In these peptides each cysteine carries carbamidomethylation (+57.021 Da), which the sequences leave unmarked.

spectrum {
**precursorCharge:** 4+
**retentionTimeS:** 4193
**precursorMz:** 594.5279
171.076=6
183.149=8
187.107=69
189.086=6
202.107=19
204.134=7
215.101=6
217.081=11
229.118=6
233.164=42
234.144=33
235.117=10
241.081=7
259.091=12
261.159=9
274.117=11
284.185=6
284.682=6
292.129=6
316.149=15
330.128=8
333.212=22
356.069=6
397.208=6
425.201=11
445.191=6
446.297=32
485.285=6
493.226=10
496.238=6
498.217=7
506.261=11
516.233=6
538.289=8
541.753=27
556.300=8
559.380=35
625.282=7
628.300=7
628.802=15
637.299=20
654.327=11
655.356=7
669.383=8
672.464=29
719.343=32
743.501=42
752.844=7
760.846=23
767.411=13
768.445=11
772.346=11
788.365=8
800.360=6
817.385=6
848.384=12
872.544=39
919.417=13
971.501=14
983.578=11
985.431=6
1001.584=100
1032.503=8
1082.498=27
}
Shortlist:
  KYVDMYADNDKLFFEDFSK (probable, 90%)
PTMs: none
Formula: C110H155N23O34S
Explained intensity: 13%
Backbone bonds with an ion: 10 of 18
Protein match: Cytochrome c peroxidase, mitochondrial (Esi_0009_0009, D8LTK5)
Observed mass: 2374.082 Da
Assigned peaks: y2 +SK = 234.144, y4 +DF = 496.238, y5 +E = 625.282, y6 +F = 772.346, y7 +F = 919.417, y8 +L = 1032.503, y12++ = 752.844, y13++ +A = 788.365, b4 = 506.261, b5 +M = 637.299, b6 +Y = 800.360

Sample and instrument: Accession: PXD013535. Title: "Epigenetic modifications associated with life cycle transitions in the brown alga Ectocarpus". The sample was taken from Ectocarpus siliculosus. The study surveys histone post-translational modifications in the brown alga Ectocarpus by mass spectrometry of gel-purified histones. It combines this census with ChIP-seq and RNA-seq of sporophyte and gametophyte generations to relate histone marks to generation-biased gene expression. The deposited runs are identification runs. Experimental condition: strain: Ec32; material: histones from isolated nuclei; extract: acid-extracted histones, SDS-PAGE gel band, protease digest. Proteins were digested with trypsin. The measurements used Q Exactive HF-X as the mass spectrometer and HCD for fragmentation.